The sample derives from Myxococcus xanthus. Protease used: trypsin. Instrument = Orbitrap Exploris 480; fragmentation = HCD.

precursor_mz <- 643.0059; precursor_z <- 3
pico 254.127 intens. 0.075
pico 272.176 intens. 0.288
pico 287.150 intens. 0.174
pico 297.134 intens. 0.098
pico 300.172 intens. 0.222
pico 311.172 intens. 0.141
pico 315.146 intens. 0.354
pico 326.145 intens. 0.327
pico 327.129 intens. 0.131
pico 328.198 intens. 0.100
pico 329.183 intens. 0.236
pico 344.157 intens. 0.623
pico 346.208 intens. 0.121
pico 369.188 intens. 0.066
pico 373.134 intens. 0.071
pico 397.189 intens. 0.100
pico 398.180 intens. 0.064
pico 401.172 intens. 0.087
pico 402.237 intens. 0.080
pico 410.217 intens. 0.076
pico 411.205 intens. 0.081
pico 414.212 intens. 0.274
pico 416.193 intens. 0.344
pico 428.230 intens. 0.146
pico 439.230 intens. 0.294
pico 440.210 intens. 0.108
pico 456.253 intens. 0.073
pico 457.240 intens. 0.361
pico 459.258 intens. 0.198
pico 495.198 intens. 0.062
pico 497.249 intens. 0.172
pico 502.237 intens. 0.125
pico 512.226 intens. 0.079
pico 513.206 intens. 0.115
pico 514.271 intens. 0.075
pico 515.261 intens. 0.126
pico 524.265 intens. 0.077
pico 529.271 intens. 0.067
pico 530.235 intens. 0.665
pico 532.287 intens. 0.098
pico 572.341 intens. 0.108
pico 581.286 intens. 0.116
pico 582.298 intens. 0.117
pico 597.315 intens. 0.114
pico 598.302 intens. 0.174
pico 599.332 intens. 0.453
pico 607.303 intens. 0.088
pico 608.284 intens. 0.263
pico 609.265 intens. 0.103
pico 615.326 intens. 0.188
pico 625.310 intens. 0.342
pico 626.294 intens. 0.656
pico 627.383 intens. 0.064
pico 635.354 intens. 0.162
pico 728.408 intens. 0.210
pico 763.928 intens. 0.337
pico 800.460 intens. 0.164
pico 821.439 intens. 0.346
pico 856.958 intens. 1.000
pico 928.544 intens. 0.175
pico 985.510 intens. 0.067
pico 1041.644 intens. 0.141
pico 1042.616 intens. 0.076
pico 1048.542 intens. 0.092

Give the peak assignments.
y17++ 856.958
y16++ 821.439
y15++ 763.928
y14++ 728.408
y5 459.258
y9 928.544
y8 800.460
y10 1041.644
y6 572.341
b4 401.172
y4 402.237
int(DAGE) 373.134

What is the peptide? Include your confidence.
DVADAGEDIIKEVLGPSAK
How sure: almost certain

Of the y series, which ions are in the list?
y4, y5, y6, y8, y9, y10, y14, y15, y16 and y17.

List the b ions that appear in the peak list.
b4.